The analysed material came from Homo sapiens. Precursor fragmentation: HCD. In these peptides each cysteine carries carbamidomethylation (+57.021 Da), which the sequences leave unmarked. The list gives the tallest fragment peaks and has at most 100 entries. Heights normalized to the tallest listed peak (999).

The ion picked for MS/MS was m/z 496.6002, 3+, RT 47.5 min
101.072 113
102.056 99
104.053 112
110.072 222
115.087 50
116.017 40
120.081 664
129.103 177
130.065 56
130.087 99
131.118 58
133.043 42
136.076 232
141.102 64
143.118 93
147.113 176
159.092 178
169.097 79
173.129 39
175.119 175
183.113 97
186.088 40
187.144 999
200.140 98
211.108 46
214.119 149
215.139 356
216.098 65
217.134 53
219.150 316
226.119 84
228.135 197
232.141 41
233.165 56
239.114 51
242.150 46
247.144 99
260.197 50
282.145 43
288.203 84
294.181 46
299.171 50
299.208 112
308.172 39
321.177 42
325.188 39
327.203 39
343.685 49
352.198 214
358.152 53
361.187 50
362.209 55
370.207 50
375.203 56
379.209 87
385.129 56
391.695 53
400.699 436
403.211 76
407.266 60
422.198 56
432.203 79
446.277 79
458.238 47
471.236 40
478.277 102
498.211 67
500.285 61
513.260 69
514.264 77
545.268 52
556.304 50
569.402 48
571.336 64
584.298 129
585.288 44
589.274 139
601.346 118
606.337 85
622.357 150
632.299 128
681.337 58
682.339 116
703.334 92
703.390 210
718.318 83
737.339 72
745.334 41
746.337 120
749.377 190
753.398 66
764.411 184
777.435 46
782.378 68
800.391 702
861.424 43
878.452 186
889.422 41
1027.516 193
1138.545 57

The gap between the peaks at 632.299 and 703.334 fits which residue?
The interval measures 71.035 and matches alanine (A), residue mass 71.037.

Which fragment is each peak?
{"147.113": "y1", "321.177": "y3", "458.238": "y4", "545.268": "y5", "632.299": "y6", "703.334": "y7", "800.391": "y8", "400.699": "y8++", "1027.516": "y11", "514.264": "y11++", "215.139": "b2", "362.209": "b3", "129.103": "y1-H2O", "130.087": "y1-NH3", "782.378": "y8-H2O", "391.695": "y8-H2O++", "500.285": "b5-H2O", "187.144": "a2", "214.119": "internal VGG", "228.135": "internal GGL", "325.188": "internal GGLP", "327.203": "internal VGGL", "361.187": "internal FVGG", "110.072": "imm(H)", "120.081": "imm(F)"}

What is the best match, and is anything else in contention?
TLFVGGLPASSHSSK
Confidence in the match: near certain
Not ruled out: none in contention

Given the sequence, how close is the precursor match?
The calculated m/z equals 496.5999; accordingly, the error equals +0.5 ppm.

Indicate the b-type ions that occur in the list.
b2 and b3.

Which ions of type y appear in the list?
y1, y3, y4, y5, y6, y7, y8 and y11.